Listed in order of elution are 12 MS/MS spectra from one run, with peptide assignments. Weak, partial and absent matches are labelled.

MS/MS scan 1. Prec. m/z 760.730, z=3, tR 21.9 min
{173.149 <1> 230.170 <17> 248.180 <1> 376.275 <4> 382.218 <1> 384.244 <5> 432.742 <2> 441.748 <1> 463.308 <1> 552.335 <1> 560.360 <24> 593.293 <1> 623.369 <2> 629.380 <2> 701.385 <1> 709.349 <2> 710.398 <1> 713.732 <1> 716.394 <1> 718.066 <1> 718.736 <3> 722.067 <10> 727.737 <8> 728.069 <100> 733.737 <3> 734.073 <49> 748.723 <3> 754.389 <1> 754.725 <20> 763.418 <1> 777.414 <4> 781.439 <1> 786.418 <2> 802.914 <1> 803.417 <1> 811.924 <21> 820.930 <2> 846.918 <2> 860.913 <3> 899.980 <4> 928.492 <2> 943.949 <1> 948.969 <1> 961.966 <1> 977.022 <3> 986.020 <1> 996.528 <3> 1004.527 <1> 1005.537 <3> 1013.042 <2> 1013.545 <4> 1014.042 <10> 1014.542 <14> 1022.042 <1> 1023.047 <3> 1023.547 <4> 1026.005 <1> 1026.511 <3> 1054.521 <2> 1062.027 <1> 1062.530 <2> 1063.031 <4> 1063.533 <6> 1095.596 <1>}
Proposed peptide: [+229.1629]-PGPAASATNVGASSRS[+79.9663]PSK[+229.1629]
Assignment confidence: 98%
Next best: n/a
Ion assignments: 230.170 whole tag, 376.275 y1+, 384.244 b2+, 463.308 y2+, 552.335 b4+, 560.360 y3+, 593.293 y9++, 623.369 b5+, 629.380 y4-H3PO4+, 701.385 y12-H3PO4++, 709.349 y4-H2O+, 710.398 b6+, 728.069 p-H3PO4+++, 754.725 p-H2O+++, 777.414 b15++, 781.439 b7+, 811.924 b16-H3PO4++, 860.913 b16++, 899.980 y17-H3PO4++, 928.492 y18-H3PO4++, 943.949 b18-H2O++, 948.969 y17++, 996.528 b9+, 1095.596 b10+

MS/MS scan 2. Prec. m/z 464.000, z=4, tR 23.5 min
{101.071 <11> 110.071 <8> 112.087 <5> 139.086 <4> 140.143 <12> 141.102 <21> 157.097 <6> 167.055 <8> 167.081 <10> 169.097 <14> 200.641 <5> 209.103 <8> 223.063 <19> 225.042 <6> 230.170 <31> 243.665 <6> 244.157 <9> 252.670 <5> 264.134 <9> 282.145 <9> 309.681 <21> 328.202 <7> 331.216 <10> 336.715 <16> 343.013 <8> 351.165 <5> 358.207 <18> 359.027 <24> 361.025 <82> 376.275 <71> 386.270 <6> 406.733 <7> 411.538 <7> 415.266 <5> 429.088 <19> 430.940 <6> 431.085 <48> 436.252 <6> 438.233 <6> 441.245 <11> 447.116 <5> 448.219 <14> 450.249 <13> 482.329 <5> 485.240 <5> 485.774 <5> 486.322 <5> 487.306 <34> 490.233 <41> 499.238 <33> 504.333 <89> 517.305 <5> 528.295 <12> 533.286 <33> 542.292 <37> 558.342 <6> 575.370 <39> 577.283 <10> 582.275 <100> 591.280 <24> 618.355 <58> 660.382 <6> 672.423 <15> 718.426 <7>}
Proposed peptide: [+229.1629]-RYS[+79.9663]PPSPSPAQK[+229.1629]
Assignment confidence: 99%
Next best: n/a
Ion assignments: 101.071 Q immonium, 112.087 R-NH3 immonium, 141.102 int. PA-CO, 169.097 int. PA, 230.170 whole tag, 244.157 y2-NH3++, 252.670 y2++, 264.134 int. PPS-H2O, 282.145 int. PPS, 309.681 b3-H3PO4++, 328.202 y4-NH3++, 336.715 y4++, 358.207 b4-H3PO4++, 376.275 y1+, 386.270 b1+, 406.733 b5-H3PO4++, 450.249 b6-H3PO4++, 486.322 y2-H2O+, 487.306 y2-NH3+, 490.233 b6-H2O++, 499.238 b6++, 504.333 y2+, 542.292 b8-H3PO4++, 558.342 y3-NH3+, 575.370 y3+, 582.275 b8-H2O++, 591.280 b8++, 618.355 b3-H3PO4+, 672.423 y4+

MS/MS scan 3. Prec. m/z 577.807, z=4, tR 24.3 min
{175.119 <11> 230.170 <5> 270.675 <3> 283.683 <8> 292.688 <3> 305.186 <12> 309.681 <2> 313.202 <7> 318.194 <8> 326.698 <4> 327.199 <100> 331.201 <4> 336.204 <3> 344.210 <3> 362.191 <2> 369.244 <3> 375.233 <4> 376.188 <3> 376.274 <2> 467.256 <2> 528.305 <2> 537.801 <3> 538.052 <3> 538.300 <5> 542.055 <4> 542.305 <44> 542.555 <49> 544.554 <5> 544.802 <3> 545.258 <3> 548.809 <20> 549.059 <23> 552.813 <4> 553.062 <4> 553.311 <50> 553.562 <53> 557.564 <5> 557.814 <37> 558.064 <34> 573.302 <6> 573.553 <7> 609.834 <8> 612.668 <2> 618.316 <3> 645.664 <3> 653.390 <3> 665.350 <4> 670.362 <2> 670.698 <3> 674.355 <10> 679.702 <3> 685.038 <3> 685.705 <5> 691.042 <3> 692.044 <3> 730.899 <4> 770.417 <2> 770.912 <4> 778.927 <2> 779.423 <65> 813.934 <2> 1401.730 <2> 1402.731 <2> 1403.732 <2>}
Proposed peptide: [+229.1629]-RPTS[+79.9663]PLENK[+229.1629]ENESLR
Assignment confidence: 98%
Next best: n/a
Ion assignments: 175.119 y1+, 230.170 whole tag, 283.683 b3-H2O++, 292.688 b3++, 327.199 b4-H3PO4++, 375.233 y3+, 376.188 b4++, 552.813 y7++, 553.311 p-H3PO4++++, 553.562 p-H3PO4++++ isotope, 573.302 p-H2O++++, 573.553 p-NH3++++, 609.834 y8++, 618.316 y5+, 653.390 b4-H3PO4+, 665.350 y9-H2O++, 674.355 y9++, 730.899 y10++, 770.417 y11-H2O++, 770.912 y11-NH3++, 779.423 y11++, 813.934 y12-H3PO4++

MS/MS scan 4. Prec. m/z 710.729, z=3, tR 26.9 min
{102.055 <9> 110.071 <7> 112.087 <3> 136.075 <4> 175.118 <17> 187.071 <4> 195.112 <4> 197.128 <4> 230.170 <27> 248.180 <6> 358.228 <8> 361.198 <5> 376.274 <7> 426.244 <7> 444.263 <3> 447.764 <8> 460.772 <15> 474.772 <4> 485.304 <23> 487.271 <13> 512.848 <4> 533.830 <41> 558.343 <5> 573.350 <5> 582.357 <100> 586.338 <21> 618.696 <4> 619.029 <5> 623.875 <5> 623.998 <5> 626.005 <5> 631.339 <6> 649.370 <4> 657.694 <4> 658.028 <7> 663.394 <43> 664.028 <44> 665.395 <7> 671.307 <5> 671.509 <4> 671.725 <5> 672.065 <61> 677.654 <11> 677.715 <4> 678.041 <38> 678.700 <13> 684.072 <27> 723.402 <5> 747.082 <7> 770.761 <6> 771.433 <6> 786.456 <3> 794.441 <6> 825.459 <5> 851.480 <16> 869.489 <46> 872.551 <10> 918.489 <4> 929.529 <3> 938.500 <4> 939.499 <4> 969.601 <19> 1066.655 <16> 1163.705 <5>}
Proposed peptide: [+229.1629]-QEVVTT[+79.9663]PPPPSVGK[+229.1629]R
Assignment confidence: 98%
Next best: n/a
Ion assignments: 102.055 E immonium, 112.087 R-NH3 immonium, 175.118 y1+, 195.112 int. PP, 230.170 whole tag, 358.228 b1+, 485.304 y7++, 487.271 b2+, 533.830 y8++, 558.343 a3+, 573.350 y9-H2O++, 582.357 y9++, 586.338 b3+, 623.875 y10-H3PO4++, 786.456 b5+, 869.489 b6-H3PO4+, 872.551 y6+, 969.601 y7+, 1066.655 y8+, 1163.705 y9+

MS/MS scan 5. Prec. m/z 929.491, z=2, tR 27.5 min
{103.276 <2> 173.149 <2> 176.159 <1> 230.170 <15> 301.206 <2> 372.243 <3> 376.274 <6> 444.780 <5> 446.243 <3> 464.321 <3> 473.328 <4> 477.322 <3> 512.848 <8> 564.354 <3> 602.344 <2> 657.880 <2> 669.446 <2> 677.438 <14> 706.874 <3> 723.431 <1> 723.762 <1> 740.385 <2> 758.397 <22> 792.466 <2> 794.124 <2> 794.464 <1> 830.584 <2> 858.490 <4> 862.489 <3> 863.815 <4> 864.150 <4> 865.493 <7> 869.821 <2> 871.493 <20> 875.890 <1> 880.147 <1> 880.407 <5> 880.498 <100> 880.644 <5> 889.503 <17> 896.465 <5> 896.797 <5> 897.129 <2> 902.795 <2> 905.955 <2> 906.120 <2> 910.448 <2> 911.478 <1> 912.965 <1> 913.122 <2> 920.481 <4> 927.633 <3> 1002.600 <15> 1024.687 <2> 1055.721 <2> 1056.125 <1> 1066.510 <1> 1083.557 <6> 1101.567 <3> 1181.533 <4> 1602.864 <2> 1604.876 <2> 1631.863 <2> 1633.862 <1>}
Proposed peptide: [+229.1629]-TDRSS[+79.9663]PIDLSTK[+229.1629]
Assignment confidence: 85%
Next best: [+229.1629]-TDRS[+79.9663]SPIDLSTK[+229.1629], probability 15%
The doubt is over which residue is modified.
Ion assignments (first sequence): 230.170 whole tag, 376.274 y1+, 446.243 b2+, 477.322 y2+, 564.354 y3+, 602.344 b3+, 657.880 y10-H3PO4++, 677.438 y4+, 706.874 y10++, 758.397 b5-H3PO4+, 792.466 y5+, 880.498 p-H3PO4++, 920.481 p-H2O++, 1002.600 y7+, 1066.510 b7+, 1083.557 b8-H3PO4+, 1181.533 b8+

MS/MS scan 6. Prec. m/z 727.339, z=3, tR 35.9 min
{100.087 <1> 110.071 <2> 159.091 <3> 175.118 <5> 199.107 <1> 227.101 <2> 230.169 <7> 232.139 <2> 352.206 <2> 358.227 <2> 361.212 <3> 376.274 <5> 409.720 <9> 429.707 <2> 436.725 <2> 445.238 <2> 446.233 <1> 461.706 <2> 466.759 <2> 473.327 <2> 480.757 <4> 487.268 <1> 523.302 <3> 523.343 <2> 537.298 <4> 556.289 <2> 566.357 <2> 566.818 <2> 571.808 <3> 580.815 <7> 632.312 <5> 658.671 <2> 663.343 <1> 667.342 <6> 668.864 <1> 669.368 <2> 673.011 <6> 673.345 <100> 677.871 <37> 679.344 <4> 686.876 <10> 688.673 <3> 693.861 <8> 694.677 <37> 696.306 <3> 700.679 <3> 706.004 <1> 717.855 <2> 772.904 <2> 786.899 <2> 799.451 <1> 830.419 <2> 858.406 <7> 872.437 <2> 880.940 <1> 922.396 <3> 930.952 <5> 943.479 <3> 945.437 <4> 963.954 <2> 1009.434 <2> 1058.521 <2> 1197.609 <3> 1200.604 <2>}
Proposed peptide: [+229.1629]-T[+79.9663]FSRDAALSPEWSTM[+15.9949]R
Assignment confidence: 50%
Next best: [+229.1629]-TFS[+79.9663]RDAALSPEWSTM[+15.9949]R, probability 50%
The doubt is over which residue is modified.
Ion assignments (first sequence): 159.091 W immonium, 175.118 y1+, 230.169 whole tag, 352.206 b4-H3PO4++, 409.720 b5-H3PO4++, 429.707 y7-CH4SO++, 445.238 b6-H3PO4++, 446.233 y4-CH4SO+, 461.706 y7++, 480.757 b7-H3PO4++, 537.298 b8-H3PO4++, 580.815 b9-H3PO4++, 632.312 y5-CH4SO+, 693.861 b11-H3PO4++, 694.677 p-H3PO4+++, 696.306 y5+, 706.004 p-CH4SO+++, 786.899 b12-H3PO4++, 830.419 b13-H3PO4++, 858.406 y7-CH4SO+, 880.940 b14-H3PO4++, 922.396 y7+, 945.437 y8-CH4SO+, 1009.434 y8+, 1058.521 y9-CH4SO+

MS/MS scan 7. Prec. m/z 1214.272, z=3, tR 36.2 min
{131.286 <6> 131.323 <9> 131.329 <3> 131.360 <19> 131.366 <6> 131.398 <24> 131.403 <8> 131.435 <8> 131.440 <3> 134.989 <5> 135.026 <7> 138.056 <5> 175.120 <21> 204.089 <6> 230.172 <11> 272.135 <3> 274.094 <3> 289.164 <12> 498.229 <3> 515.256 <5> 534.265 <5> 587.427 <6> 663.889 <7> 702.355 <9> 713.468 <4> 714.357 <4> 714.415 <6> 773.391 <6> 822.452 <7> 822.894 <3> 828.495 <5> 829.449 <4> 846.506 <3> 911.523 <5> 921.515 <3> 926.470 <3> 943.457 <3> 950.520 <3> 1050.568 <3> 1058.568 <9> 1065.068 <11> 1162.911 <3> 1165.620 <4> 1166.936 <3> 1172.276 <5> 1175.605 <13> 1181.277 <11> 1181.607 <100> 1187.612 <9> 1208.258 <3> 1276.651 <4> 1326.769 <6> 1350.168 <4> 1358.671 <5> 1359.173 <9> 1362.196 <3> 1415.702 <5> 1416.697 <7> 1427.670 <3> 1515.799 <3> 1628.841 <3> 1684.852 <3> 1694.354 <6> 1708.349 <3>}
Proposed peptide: [+229.1629]-QS[+79.9663]QRLSSENADSEIETETPVK[+229.1629]APAPFDR
Assignment confidence: 40%
Next best: [+229.1629]-QSQRLS[+79.9663]SENADSEIETETPVK[+229.1629]APAPFDR, probability 35%; [+229.1629]-QSQRLSS[+79.9663]ENADSEIETETPVK[+229.1629]APAPFDR, probability 15%
The doubt is over which residue is modified.
Ion assignments (first sequence): 175.120 y1+, 272.135 y2-H2O+, 534.265 y4+, 663.889 y10++, 702.355 y6+, 714.357 b11-H3PO4++, 714.415 y11++, 773.391 y7+, 829.449 y13++, 911.523 b6-H3PO4+, 943.457 b15-H3PO4++, 950.520 y15++, 1058.568 y17++, 1181.607 p-H3PO4+++, 1208.258 p-H2O+++, 1326.769 y10+, 1416.697 y24++, 1684.852 b27-H3PO4++

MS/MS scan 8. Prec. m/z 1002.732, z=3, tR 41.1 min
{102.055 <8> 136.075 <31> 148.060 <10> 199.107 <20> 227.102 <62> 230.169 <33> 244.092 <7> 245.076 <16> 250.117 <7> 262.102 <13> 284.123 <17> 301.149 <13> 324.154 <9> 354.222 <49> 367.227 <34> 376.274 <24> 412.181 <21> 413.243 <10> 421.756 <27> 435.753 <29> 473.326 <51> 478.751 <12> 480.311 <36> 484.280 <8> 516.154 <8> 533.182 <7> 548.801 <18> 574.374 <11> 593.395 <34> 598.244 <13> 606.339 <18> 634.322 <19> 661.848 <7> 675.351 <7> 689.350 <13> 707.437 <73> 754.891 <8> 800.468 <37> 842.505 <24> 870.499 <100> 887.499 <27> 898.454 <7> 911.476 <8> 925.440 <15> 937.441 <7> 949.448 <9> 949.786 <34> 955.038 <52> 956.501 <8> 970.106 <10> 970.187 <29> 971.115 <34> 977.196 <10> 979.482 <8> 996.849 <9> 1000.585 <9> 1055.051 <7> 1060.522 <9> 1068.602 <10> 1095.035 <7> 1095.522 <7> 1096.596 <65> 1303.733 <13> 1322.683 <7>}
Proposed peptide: [+229.1629]-HILNYPEPEGQADGAT[+79.9663]EDEDS[+79.9663]SNE
Assignment confidence: 50%
Next best: [+229.1629]-HILNYPEPEGQADGAT[+79.9663]EDEDSS[+79.9663]NE, probability 35%
The doubt is over which residue is modified.
Ion assignments (first sequence): 102.055 E immonium, 136.075 Y immonium, 148.060 y1+, 199.107 int. PE-CO, 227.102 int. PE, 230.169 whole tag, 244.092 y2-H2O+, 245.076 y2-NH3+, 262.102 y2+, 284.123 int. PEG, 324.154 int. PEP, 354.222 b4++, 367.227 b1+, 412.181 int. PEGQ, 435.753 b5++, 480.311 b2+, 484.280 b6++, 533.182 y5-H3PO4+, 548.801 b7++, 593.395 b3+, 598.244 int. PEGQAD, 661.848 b9++, 707.437 b4+, 842.505 a5+, 870.499 b5+, 1068.602 a7+, 1096.596 b7+, 1322.683 b9+

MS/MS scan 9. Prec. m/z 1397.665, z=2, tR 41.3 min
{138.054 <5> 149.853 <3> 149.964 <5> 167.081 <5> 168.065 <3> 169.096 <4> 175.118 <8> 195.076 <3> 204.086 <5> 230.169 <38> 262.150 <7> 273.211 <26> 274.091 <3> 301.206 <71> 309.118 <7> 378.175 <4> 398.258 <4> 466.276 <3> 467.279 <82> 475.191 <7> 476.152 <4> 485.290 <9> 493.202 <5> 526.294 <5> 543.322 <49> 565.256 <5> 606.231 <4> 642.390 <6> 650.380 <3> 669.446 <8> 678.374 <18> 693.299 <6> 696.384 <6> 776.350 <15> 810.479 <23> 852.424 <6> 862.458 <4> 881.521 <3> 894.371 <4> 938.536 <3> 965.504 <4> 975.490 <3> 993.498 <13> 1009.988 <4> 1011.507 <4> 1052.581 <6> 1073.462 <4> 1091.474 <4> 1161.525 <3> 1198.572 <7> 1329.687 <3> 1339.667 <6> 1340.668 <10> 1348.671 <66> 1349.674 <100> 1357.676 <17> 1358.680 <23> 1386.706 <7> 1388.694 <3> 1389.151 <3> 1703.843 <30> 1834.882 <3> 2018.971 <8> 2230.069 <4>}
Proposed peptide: [+229.1629]-APS[+79.9663]PNPSMPGYGGGYGGGAPAVPAISR
Assignment confidence: 99%
Next best: n/a
Ion assignments: 169.096 int. AP, 175.118 y1+, 230.169 whole tag, 262.150 y2+, 273.211 a1+, 301.206 b1+, 398.258 b2+, 467.279 b3-H3PO4+, 476.152 int. PS[+79.9663]PN, 526.294 y5-NH3+, 543.322 y5+, 565.256 b3+, 642.390 y6+, 678.374 b5-H3PO4+, 776.350 b5+, 810.479 y8+, 852.424 y19++, 862.458 b7-H3PO4+, 881.521 y9+, 938.536 y10+, 993.498 b8-H3PO4+, 1009.988 y22++, 1052.581 y12+, 1073.462 b8-H2O+, 1091.474 b8+, 1198.572 y26-H3PO4++, 1329.687 y15+, 1348.671 p-H3PO4++, 1386.706 y16+, 1389.151 p-NH3++, 1703.843 y19+, 1834.882 y20+, 2018.971 y22+, 2230.069 y24+

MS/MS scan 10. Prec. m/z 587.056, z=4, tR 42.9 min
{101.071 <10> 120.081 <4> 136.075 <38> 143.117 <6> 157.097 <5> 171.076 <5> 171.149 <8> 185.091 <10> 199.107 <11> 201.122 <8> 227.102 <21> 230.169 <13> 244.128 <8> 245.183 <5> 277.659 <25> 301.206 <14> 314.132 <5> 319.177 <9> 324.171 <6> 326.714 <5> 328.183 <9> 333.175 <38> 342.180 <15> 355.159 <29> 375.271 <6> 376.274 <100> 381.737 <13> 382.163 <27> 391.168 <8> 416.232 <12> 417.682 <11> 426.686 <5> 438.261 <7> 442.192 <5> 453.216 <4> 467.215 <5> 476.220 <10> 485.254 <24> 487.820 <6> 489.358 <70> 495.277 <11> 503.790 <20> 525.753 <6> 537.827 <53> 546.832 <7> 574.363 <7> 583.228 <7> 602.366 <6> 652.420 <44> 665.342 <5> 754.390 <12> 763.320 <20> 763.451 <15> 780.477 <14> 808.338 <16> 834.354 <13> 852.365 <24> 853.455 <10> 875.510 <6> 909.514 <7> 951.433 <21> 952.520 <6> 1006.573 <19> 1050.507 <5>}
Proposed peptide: [+229.1629]-ADS[+79.9663]PTAVVTTSPEQYIK[+229.1629]
Assignment confidence: 99%
Next best: n/a
Ion assignments: 101.071 Q immonium, 136.075 Y immonium, 157.097 int. SP-CO, 185.091 int. SP, 199.107 int. PT, 201.122 int. VT, 227.102 int. PE, 230.169 whole tag, 245.183 y2++, 301.206 b1+, 314.132 int. SPE, 326.714 y3++, 355.159 int. PEQ, 376.274 y1+, 416.232 b2+, 442.192 int. SPEQ, 485.254 b3-H3PO4+, 489.358 y2+, 495.277 y6-NH3++, 503.790 y6++, 583.228 b3+, 652.420 y3+, 754.390 b6-H3PO4+, 763.320 b5-H2O+, 763.451 y4-NH3+, 780.477 y4+, 834.354 b6-H2O+, 852.365 b6+, 853.455 b7-H3PO4+, 909.514 y5+, 951.433 b7+, 952.520 b8-H3PO4+, 1006.573 y6+, 1050.507 b8+

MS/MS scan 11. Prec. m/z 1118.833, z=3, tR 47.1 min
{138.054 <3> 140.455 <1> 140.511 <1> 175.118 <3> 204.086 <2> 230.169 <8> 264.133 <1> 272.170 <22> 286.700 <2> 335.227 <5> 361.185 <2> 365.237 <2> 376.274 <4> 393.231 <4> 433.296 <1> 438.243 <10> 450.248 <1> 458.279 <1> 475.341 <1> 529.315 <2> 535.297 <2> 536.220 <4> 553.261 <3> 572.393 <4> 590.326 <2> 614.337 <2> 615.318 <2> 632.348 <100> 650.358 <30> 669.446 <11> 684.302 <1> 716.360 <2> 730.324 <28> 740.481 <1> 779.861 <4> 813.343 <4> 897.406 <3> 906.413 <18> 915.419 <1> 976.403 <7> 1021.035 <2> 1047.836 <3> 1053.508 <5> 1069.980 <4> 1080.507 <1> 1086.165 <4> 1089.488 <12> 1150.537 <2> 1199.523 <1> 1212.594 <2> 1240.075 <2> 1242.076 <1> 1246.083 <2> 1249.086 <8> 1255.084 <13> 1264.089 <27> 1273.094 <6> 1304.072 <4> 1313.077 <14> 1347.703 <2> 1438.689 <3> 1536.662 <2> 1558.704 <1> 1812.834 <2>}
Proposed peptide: [+229.1629]-YC[+57.0215]MEYIPESRPSS[+79.9663]PTAFALDPPPS[+79.9663]PR
Assignment confidence: 85%
Next best: [+229.1629]-YC[+57.0215]MEYIPESRPS[+79.9663]SPTAFALDPPPS[+79.9663]PR, probability 10%
The doubt is over which residue is modified.
Ion assignments (first sequence): 175.118 y1+, 230.169 whole tag, 272.170 y2+, 365.237 a1+, 393.231 b1+, 438.243 y4-H3PO4+, 535.297 y5-H3PO4+, 536.220 y4+, 553.261 b2+, 632.348 y6-H3PO4+, 684.302 b3+, 730.324 y6+, 779.861 b10++, 813.343 b4+, 906.413 b13-H3PO4++, 976.403 b5+, 1086.165 p-H3PO4+++, 1089.488 b6+, 1264.089 b20-H3PO4++, 1304.072 b20-H2O++, 1313.077 b20++, 1347.703 y13-H3PO4+, 1558.704 b10+

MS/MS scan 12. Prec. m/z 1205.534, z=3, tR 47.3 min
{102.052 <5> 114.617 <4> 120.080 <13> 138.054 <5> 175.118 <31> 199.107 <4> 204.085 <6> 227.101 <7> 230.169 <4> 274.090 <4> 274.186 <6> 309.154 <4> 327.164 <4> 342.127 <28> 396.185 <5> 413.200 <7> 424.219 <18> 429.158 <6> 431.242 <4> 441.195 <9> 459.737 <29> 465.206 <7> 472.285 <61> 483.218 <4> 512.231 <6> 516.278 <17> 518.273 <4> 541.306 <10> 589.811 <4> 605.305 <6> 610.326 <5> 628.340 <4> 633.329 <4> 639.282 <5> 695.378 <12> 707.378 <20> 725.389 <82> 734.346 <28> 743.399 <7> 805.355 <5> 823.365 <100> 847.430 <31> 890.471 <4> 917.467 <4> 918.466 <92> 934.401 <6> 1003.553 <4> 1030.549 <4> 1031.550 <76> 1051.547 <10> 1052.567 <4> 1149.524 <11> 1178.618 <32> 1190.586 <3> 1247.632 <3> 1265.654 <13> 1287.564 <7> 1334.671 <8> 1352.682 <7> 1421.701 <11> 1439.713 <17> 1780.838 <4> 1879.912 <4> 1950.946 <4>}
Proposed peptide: [+229.1629]-SNSSELAIFSSSPEDVATC[+57.0215]SS[+79.9663]PTQPSS[+79.9663]PTVR
Assignment confidence: 75%
Next best: [+229.1629]-SNSSELAIFSSSPEDVATC[+57.0215]S[+79.9663]SPTQPSS[+79.9663]PTVR, probability 20%
The doubt is over which residue is modified.
Ion assignments (first sequence): 120.080 F immonium, 175.118 y1+, 199.107 int. PT, 227.101 int. PE, 230.169 whole tag, 274.186 y2+, 309.154 int. PTQ-H2O, 327.164 int. PTQ, 342.127 int. PED, 424.219 int. PTQP, 429.158 int. SPED, 431.242 b2+, 441.195 int. PEDV, 472.285 y4+, 512.231 int. PEDVA, 518.273 b3+, 541.306 y5-H3PO4+, 605.305 b4+, 628.340 y6-H3PO4+, 639.282 y5+, 725.389 y7-H3PO4+, 734.346 b5+, 805.355 y7-H2O+, 823.365 y7+, 847.430 b6+, 890.471 a7+, 918.466 b7+, 934.401 y8-NH3+, 1003.553 a8+, 1031.550 b8+, 1051.547 y10-H3PO4+, 1149.524 y10+, 1178.618 b9+, 1247.632 b10-H2O+, 1265.654 b10+, 1334.671 b11-H2O+, 1352.682 b11+, 1421.701 b12-H2O+, 1439.713 b12+, 1780.838 b15+, 1879.912 b16+, 1950.946 b17+

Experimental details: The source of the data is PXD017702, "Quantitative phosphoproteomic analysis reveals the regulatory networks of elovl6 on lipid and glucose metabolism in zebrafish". Organism of origin: Danio rerio. Liver lysis in 8 M urea, trypsin digestion, TMT labelling and pooling, high-pH reverse-phase fractionation into 6 fractions, IMAC phosphopeptide enrichment; nanoLC (EASY-nLC 1000) Q Exactive Plus DDA, HCD. Enzyme used for proteolysis: trypsin. Instrument: Q Exactive Plus (fragmentation by HCD).